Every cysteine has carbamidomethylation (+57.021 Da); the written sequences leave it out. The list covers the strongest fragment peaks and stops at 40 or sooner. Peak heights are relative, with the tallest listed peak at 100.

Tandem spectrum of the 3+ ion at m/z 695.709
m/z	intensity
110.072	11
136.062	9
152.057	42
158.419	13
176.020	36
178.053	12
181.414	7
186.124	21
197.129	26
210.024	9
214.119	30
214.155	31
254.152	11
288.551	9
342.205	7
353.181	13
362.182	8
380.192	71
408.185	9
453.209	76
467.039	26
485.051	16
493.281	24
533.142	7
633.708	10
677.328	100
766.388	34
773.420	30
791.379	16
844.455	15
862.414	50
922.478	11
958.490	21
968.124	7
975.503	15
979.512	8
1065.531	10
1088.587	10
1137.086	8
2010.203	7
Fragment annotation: a2 at 214.155 | b3-NH3 at 353.181 | y6 at 677.328 | y7 at 791.379 | y8 at 862.414 | y17^2 at 922.478 | y9-NH3 at 958.490 | y9 at 975.503 | b9-H2O at 979.512 | y10 at 1088.587
Hits:
1) QIQEINTGILIANGADMKR - fairly high, 90%
Molecular formula: C88H153N27O29S | Monoisotopic mass: 2084.1048 Da | From protein: Bifunctional protein GlmU (glmU, P0ACC8) | Protein positions: 164-182 | Protein's organism: Escherichia coli | Residues whose order the peaks leave open: Q1-I2, Q3-I9, G14-R19

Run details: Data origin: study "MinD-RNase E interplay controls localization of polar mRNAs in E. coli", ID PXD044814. The sample was sourced from Escherichia coli. Sample conditions: strain: chi1488 (minicell-producing); material: minicells (cell poles); extract: anti-GFP pull-down of MS2-GFP-bound RNA, on-bead tryptic digest. Protein digestion was performed with trypsin. Instrument used: Q Exactive Plus. Fragment peaks have been charge-reduced to 1+ wherever their charge could be determined.